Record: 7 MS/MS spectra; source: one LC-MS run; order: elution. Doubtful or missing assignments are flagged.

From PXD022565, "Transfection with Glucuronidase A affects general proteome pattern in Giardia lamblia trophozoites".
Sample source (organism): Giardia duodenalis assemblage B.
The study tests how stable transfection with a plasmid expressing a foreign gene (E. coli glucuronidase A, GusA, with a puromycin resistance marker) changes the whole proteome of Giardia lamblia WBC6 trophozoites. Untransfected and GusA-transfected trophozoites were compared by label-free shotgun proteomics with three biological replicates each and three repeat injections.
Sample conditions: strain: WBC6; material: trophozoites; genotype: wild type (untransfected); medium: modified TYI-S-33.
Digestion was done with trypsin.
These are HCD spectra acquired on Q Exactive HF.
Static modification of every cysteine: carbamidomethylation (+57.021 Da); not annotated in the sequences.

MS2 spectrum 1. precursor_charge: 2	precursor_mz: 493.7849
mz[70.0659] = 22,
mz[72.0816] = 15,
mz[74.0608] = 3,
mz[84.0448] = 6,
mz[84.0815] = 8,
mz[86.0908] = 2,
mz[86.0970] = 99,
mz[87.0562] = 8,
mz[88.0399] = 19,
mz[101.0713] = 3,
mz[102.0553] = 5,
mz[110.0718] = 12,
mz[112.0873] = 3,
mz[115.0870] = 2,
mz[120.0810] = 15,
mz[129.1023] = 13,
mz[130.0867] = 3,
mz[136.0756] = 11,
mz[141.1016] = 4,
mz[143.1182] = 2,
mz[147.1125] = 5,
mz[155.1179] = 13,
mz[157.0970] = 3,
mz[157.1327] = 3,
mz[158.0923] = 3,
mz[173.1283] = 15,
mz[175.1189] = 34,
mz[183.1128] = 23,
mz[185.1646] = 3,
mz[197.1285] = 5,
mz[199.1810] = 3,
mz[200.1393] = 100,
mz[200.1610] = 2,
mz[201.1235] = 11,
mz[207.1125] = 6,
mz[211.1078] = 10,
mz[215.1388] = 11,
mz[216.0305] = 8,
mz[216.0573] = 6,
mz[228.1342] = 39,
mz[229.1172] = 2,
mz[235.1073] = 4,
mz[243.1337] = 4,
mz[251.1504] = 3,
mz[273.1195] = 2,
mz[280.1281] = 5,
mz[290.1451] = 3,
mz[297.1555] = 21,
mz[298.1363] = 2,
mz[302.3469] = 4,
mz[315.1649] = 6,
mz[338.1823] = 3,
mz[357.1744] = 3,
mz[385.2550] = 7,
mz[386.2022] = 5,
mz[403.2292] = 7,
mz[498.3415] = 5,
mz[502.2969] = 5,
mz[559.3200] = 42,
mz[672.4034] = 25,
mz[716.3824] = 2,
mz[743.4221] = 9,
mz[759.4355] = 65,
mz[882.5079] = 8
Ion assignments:
  175.1189 y1 +R
  290.1451 y2 +D
  403.2292 y3 +L
  502.2969 y4 +V
  559.3200 y5 +G
  672.4034 y6 +I
  759.4355 y7 +S
  228.1342 b2 +NL
  315.1649 b3 +S
  158.0923 y1-NH3
  273.1195 y2-NH3
  386.2022 y3-NH3
  211.1078 b2-NH3
  297.1555 b3-H2O
  298.1363 b3-NH3
  87.0562 a1
  200.1393 a2
  129.1023 internal-GV-CO
  157.0970 internal-GV
  173.1283 internal-LS-CO
  183.1128 internal-LS-H2O
  201.1235 internal-LS
  229.1172 internal-LD
  72.0816 imm V
  86.0970 imm L/I
  88.0399 imm D
  112.0873 imm R-NH3
Proposed sequence: NLSIGVLDR
Match probability: 99%
Precursor error: -0.4 ppm
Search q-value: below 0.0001

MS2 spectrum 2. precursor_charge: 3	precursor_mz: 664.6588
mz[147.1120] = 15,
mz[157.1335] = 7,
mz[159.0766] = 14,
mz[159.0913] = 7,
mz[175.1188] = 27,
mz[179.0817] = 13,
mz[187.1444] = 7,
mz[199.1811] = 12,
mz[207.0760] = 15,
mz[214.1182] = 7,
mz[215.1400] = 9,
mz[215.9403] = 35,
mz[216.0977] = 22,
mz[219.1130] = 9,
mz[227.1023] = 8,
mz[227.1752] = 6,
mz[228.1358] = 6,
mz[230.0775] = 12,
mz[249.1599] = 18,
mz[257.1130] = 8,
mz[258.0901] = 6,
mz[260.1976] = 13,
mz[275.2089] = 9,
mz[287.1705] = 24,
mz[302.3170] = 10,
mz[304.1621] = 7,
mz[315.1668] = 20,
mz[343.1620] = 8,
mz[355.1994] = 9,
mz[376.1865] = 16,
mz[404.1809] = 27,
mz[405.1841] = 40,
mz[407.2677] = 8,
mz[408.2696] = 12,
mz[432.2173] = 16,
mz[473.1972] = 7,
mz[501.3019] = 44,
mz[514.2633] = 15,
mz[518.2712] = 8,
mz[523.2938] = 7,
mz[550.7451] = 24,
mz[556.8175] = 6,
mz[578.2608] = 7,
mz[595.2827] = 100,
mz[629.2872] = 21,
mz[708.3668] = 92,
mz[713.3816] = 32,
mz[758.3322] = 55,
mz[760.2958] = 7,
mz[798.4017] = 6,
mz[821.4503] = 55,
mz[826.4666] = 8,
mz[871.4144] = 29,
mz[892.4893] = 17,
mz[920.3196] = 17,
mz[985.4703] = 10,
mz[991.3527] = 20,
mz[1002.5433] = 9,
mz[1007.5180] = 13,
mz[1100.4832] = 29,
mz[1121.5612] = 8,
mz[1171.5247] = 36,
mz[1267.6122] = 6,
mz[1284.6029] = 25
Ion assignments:
  175.1188 y1 +R
  304.1621 y2 +E
  432.2173 y3 +Q
  595.2827 y4 +Y
  708.3668 y5 +I
  821.4503 y6 +L
  892.4893 y7 +A
  1007.5180 y8 +D
  1121.5612 y9 +N
  514.2633 b4
  629.2872 b5 +D
  758.3322 b6 +E
  871.4144 b7 +L
  1100.4832 b9 +ND
  550.7451 b9++
  1171.5247 b10 +A
  1284.6029 b11 +L
  578.2608 y4-NH3
  199.1811 internal-LI-CO
  227.1752 internal-LI
  228.1358 internal-LN
  230.0775 internal-ND
  343.1620 internal-LND
Proposed sequence: DREIDELNDALIYQER
Match probability: 99%
Precursor error: -2.5 ppm
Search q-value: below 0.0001

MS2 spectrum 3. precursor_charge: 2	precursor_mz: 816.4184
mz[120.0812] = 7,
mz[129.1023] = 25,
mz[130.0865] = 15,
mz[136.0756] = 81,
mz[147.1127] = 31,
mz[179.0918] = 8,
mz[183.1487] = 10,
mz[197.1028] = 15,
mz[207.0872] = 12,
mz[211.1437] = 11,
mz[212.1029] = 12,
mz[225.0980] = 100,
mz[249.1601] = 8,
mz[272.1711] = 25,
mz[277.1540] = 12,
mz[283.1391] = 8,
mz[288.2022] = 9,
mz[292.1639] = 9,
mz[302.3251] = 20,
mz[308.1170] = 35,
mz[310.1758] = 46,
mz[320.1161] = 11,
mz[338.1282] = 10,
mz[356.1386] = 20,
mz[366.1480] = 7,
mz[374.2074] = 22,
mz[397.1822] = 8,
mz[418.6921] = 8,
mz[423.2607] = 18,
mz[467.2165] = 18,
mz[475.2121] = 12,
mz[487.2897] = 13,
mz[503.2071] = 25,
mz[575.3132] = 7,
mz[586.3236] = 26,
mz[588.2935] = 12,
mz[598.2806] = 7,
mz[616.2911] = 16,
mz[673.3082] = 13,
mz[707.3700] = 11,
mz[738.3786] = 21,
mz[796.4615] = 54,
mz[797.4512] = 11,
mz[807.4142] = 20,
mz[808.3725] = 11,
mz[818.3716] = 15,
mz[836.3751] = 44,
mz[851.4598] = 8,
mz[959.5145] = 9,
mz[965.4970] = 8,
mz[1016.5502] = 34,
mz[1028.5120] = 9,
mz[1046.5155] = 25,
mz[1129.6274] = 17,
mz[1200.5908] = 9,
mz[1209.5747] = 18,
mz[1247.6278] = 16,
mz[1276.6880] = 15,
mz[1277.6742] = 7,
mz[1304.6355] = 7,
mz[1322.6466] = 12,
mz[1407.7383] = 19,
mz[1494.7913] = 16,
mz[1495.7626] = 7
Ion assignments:
  147.1127 y1 +K
  310.1758 y2 +Y
  423.2607 y3 +L
  586.3236 y4 +Y
  796.4615 y6 +PI
  959.5145 y7 +Y
  1016.5502 y8 +G
  1129.6274 y9 +I
  1276.6880 y10 +F
  1407.7383 y11 +M
  225.0980 b2 +HS
  356.1386 b3 +M
  503.2071 b4 +F
  616.2911 b5 +I
  673.3082 b6 +G
  836.3751 b7 +Y
  418.6921 b7++
  467.2165 b8++ +P
  1046.5155 b9 +I
  1209.5747 b10 +Y
  129.1023 y1-H2O
  130.0865 y1-NH3
  292.1639 y2-H2O
  207.0872 b2-H2O
  338.1282 b3-H2O
  598.2806 b5-H2O
  818.3716 b7-H2O
  197.1028 a2
  475.2121 a4
  588.2935 a5
  807.4142 parent-H2O++
  183.1487 internal-PI-CO
  211.1437 internal-PI
  249.1601 internal-IY-CO
  277.1540 internal-IY
  366.1480 internal-SMF
  374.2074 internal-YPI
  487.2897 internal-PIYL
  120.0812 imm F
  136.0756 imm Y
Proposed sequence: HSMFIGYPIYLYK
Match probability: 99%
Precursor error: +0.3 ppm
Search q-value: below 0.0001

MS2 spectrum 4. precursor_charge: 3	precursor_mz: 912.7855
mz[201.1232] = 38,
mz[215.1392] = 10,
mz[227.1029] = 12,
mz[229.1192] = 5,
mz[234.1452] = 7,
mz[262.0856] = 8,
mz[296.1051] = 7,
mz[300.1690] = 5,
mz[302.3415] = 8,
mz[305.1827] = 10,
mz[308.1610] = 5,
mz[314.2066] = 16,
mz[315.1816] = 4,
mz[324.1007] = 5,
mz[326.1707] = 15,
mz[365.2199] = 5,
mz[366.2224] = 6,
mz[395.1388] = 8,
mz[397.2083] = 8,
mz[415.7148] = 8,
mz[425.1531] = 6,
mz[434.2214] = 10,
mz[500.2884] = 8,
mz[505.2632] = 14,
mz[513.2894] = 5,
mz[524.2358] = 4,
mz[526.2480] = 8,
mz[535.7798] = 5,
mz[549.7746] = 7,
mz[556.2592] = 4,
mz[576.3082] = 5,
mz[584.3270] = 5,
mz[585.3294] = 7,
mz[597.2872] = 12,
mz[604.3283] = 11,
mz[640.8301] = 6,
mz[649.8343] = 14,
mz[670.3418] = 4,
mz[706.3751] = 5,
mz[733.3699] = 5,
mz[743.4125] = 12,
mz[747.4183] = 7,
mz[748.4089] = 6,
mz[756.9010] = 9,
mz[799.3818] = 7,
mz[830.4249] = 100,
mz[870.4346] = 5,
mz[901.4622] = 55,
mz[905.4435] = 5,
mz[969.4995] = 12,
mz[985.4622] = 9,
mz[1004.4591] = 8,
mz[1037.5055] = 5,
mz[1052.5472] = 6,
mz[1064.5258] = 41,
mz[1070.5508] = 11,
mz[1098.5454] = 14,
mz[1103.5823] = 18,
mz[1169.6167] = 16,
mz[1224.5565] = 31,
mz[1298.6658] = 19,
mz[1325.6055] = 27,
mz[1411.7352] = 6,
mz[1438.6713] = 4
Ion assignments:
  234.1452 y2 +SK
  305.1827 y3 +A
  434.2214 y4 +E
  505.2632 y5 +A
  604.3283 y6 +V
  733.3699 y7 +E
  830.4249 y8 +P
  415.7148 y8++
  901.4622 y9 +A
  1064.5258 y10 +Y
  1224.5565 y11 +C
  1325.6055 y12 +T
  1438.6713 y13 +L
  201.1232 b2 +TV
  314.2066 b3 +L
  500.2884 b4 +W
  743.4125 b6 +KD
  969.4995 b8 +PE
  1070.5508 b9 +T
  535.7798 b9++
  1169.6167 b10 +V
  1298.6658 b11 +E
  649.8343 b11++
  1411.7352 b12 +L
  706.3751 b12++
  756.9010 b13++ +T
  1052.5472 b9-H2O
  576.3082 b10-H2O++
  640.8301 b11-H2O++
  215.1392 internal-LT
  227.1029 internal-PE
  229.1192 internal-VE
  262.0856 internal-TC
  296.1051 internal-CY-CO
  300.1690 internal-LW
  308.1610 internal-PEV-H2O
  315.1816 internal-WK
  324.1007 internal-CY
  326.1707 internal-PEV
  395.1388 internal-CYA
  397.2083 internal-APEV
  526.2480 internal-PEVAE
  556.2592 internal-PETVE
  597.2872 internal-PEVAEA
Proposed sequence: TVLWKDPETVELTCYAPEVAEASK
Match probability: 99%
Precursor error: -0.6 ppm
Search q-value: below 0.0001

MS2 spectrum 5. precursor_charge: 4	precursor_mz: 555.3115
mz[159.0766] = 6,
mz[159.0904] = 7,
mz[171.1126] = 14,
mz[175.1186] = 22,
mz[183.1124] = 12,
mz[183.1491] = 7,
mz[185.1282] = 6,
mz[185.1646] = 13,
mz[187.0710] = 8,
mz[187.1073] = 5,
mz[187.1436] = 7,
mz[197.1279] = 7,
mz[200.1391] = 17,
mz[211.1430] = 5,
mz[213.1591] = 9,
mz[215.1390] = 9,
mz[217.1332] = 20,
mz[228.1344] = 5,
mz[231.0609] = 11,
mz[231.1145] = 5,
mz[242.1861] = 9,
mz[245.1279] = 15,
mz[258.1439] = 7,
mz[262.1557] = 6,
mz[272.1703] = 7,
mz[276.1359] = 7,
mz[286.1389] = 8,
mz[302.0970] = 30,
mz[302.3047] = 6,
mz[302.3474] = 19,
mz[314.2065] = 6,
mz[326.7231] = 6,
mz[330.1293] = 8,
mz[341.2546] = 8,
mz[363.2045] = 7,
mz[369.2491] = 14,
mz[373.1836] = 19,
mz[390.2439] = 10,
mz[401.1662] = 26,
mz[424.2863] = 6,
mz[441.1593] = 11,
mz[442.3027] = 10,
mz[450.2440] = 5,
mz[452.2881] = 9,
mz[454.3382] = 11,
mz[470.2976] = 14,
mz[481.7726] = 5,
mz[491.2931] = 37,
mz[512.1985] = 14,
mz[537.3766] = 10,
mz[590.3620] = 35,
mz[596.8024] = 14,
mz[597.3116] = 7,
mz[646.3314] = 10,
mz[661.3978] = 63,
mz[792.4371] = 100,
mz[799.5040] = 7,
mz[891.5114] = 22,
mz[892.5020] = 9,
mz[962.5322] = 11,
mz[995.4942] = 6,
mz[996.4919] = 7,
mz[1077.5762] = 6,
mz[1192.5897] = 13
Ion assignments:
  175.1186 y1 +R
  390.2439 y3 +SK
  491.2931 y4 +T
  590.3620 y5 +V
  661.3978 y6 +A
  792.4371 y7 +M
  891.5114 y8 +V
  481.7726 y9++ +A
  1077.5762 y10 +D
  1192.5897 y11 +D
  596.8024 y11++
  646.3314 y12++ +V
  242.1861 b2 +LK
  341.2546 b3 +V
  454.3382 b4 +L
  326.7231 b6++ +TP
  799.5040 b7 +F
  537.3766 b5-H2O
  159.0766 internal-DA-CO
  171.1126 internal-AV
  185.1646 internal-VL-CO
  187.0710 internal-DA
  187.1436 internal-LT-CO
  197.1279 internal-LT-H2O
  200.1391 internal-QV-CO
  213.1591 internal-VL
  215.1390 internal-LT
  217.1332 internal-PF-CO
  228.1344 internal-QV
  231.0609 internal-DD
  231.1145 internal-VM
  245.1279 internal-PF
  276.1359 internal-FQ
  286.1389 internal-DAV
  302.0970 internal-DDA
  314.2065 internal-VLT
  330.1293 internal-VDD
  373.1836 internal-PFQ
  401.1662 internal-VDDA
  442.3027 internal-KVLT
Proposed sequence: LKVLTPFQVDDAVMAVTSKR
Match probability: 99%
Precursor error: -1.0 ppm
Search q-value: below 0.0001

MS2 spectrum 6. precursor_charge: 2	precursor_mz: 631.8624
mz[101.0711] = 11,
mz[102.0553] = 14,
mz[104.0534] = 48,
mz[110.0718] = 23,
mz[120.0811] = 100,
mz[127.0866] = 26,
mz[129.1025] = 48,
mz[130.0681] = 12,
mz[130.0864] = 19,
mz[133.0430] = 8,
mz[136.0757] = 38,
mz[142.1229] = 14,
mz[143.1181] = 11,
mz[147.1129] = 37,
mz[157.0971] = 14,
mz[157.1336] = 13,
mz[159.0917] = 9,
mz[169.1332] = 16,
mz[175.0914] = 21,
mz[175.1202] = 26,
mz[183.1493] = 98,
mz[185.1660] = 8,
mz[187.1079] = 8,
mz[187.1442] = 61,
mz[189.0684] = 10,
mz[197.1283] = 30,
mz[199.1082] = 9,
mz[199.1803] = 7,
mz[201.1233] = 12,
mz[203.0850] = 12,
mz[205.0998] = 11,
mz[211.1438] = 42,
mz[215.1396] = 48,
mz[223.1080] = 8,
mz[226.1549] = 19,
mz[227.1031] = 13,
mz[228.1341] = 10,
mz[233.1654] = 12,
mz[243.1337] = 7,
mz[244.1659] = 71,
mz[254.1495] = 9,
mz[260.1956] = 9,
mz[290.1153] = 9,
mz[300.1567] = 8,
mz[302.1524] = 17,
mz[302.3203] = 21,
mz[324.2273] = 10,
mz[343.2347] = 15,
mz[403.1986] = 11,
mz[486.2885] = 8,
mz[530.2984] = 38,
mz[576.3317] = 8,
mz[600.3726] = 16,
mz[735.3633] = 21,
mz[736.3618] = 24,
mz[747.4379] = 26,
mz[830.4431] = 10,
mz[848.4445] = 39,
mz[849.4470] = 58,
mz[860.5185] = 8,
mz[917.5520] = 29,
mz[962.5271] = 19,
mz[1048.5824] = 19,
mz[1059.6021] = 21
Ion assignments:
  147.1129 y1 +K
  244.1659 y2 +P
  343.2347 y3 +V
  600.3726 y6 +GSI
  747.4379 y7 +F
  860.5185 y8 +L
  917.5520 y9 +G
  1048.5824 y10 +M
  215.1396 b2 +IT
  403.1986 b4 +MG
  129.1025 y1-H2O
  130.0864 y1-NH3
  226.1549 y2-H2O
  197.1283 b2-H2O
  187.1442 a2
  290.1153 internal-TMG
  302.1524 internal-MGL
  104.0534 imm M
  120.0811 imm F
Proposed sequence: ITMGLFGSIVPK
Match probability: 99%
Precursor error: -0.1 ppm
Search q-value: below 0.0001

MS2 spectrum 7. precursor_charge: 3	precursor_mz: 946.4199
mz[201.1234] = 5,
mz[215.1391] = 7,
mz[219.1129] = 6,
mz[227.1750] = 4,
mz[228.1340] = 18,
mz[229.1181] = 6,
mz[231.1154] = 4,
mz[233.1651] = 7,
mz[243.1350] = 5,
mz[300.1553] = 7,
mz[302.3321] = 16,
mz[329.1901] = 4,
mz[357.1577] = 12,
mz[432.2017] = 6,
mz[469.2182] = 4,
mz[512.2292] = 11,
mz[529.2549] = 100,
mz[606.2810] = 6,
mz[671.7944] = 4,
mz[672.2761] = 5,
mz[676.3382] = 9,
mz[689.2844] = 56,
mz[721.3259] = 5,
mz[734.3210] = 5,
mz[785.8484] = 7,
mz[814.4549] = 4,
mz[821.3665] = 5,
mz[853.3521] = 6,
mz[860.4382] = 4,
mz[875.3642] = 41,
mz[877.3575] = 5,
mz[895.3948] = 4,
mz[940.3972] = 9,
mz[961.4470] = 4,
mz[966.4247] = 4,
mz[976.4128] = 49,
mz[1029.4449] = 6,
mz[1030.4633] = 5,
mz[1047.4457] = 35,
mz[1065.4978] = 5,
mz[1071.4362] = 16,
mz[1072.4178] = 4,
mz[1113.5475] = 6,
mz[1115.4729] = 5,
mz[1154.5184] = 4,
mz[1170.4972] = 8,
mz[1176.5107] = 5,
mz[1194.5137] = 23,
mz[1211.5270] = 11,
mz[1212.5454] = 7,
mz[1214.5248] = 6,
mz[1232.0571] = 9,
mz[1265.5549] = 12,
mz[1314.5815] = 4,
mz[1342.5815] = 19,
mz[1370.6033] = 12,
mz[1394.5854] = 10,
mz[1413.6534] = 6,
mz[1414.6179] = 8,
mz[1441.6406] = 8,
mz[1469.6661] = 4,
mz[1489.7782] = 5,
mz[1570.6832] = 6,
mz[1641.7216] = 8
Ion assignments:
  432.2017 y3 +PCR
  529.2549 y4 +P
  689.2844 y5 +C
  875.3642 y6 +W
  976.4128 y7 +T
  1047.4457 y8 +A
  1194.5137 y9 +F
  1265.5549 y10 +A
  1394.5854 y11 +E
  228.1340 b2 +VQ
  512.2292 y4-NH3
  1029.4449 y8-H2O
  1176.5107 y9-H2O
  215.1391 internal-IE-CO
  219.1129 internal-AF
  243.1350 internal-IE
Proposed sequence: VQEYKPGMSYM[Oxidation]IEAFATWCPPCR
Match probability: 60%
Next best: VQEYKPGM[Oxidation]SYMIEAFATWCPPCR (confidence 30%)
Too few site-determining ions to place the modification firmly.